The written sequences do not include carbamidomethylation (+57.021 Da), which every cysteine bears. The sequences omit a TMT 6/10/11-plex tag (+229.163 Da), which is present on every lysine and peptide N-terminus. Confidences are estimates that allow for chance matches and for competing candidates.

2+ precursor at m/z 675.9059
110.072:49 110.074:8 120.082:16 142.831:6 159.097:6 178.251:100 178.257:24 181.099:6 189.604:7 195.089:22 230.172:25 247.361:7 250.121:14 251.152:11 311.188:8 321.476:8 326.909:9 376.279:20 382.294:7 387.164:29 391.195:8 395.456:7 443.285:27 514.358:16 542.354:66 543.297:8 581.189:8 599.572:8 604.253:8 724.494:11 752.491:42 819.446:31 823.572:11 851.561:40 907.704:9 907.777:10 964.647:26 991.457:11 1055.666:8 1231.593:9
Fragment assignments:
b3	542.35
imm. H	110.07
b5	752.49
b6	851.56
y4	387.16
b2	443.29
b7	964.65
tag ion	230.17
a3	514.36
a6	823.57
a5	724.49
Peptide: VNVPIVLHGSS
Conf.: near certain
Runners-up: none in contention
Calculated mass: 1349.7870 Da
Precursor error: +7.6 ppm
Matched intensity: 46%
Bonds covered: 5 of 10
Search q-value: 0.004
Measured neutral mass: 1349.797 Da
Specificity: one end was not made by the enzyme
Stretches of unproven order: V1-N2, P4-I5, H8-S11

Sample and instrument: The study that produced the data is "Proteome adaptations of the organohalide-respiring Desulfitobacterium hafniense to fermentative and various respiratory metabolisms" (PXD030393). Derived from Desulfitobacterium hafniense DCB-2. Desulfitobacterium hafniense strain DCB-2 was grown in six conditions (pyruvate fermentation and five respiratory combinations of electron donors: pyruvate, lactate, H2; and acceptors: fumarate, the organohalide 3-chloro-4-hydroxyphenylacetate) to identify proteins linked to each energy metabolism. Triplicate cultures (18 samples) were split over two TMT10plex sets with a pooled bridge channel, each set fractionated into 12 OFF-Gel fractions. Sample details: strain: DCB-2; material: cells; extract: OFF-Gel peptide fraction; fraction: 10. Digest: trypsin. Spectra were recorded on Orbitrap Fusion Lumos using HCD fragmentation.